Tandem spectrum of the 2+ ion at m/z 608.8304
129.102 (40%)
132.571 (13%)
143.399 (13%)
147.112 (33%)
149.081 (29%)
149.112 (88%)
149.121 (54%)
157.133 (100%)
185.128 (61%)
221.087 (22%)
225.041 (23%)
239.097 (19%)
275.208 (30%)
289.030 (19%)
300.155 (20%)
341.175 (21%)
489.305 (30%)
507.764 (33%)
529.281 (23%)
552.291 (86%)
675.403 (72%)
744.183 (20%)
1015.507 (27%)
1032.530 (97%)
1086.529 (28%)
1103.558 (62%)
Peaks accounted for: y1-H2O = 129.102, y1 = 147.112, a2 = 157.133, b2 = 185.128, y2 = 275.208, b3 = 300.155, y4 = 489.305, y9-H2O²⁺ = 507.764, y10²⁺ = 552.291, y6 = 675.403, y9-NH3 = 1015.507, y9 = 1032.530, y10-NH3 = 1086.529, y10 = 1103.558
Leading candidate: IAS(fo)NQSVDVKK - 90%
Molecular formula: C51H89N15O19
Matched intensity: 68%
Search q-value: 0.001
Stretches of unproven order: N4-Q5, S6-V7, D8-V9

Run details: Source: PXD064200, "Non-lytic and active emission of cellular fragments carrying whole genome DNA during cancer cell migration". The sample was sourced from Mus musculus. The protein sample was treated with trypsin for digestion. Acquired on Orbitrap Fusion.